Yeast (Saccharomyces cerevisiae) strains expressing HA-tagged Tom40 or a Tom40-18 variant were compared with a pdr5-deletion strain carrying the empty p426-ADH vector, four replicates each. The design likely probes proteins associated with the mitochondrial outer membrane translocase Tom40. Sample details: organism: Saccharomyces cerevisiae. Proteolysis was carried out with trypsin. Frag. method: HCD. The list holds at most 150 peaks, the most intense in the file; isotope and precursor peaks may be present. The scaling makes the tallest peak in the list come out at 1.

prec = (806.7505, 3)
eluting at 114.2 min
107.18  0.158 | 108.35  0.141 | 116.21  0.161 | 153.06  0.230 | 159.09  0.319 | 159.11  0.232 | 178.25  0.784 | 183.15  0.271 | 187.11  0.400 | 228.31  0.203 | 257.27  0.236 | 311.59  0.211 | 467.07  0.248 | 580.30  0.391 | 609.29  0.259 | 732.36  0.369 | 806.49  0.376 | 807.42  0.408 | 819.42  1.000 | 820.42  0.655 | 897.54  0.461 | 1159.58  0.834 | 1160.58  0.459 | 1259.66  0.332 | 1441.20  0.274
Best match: SVLDLLNAFTNAPGWPIADFEK
Posterior probability: 60%
Neutral mass: 2417.230 Da
Ion assignments:
imm W: 159.09
a2: 159.11
b2: 187.11
y10²⁺: 580.30
y5: 609.29
y7: 819.42
y7 13C: 820.42
y10: 1159.58
y10 13C: 1160.58
b12: 1259.66